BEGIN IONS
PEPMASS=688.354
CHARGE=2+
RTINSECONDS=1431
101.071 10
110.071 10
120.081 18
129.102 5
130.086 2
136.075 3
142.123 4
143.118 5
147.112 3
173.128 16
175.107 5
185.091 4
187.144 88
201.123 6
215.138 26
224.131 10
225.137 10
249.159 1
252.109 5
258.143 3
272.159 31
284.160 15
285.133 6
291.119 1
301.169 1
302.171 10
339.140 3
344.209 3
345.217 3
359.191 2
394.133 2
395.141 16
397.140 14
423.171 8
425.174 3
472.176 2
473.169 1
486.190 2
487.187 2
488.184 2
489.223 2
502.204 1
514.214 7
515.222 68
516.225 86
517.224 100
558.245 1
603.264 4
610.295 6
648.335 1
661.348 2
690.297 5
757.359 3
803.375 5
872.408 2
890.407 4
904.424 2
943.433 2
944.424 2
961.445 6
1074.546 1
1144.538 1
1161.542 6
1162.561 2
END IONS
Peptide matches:
* TLSLGFFHNS(+27.99)PK | 0.20
* TLSLGFFHNSPK(+27.99) | 0.10
* another sequence or form | 0.70
Observed mass: 1374.693 Da
What each peak is (best match): 110.071 imm H; 120.081 imm F; 129.102 y1-H2O; 130.086 y1-NH3; 147.112 y1; 187.144 a2; 215.138 b2; 258.143 int SLG; 284.160 b3-H2O; 302.171 b3; 359.191 y3; 489.223 int GFFH; 610.295 y5; 757.359 y6; 904.424 y7; 943.433 y8-H2O; 944.424 y8-NH3; 961.445 y8; 1074.546 y9; 1144.538 y10-NH3

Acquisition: Derived from Mus musculus. Digestion protease: trypsin. Note that the data were acquired on Q Exactive HF with HCD fragmentation.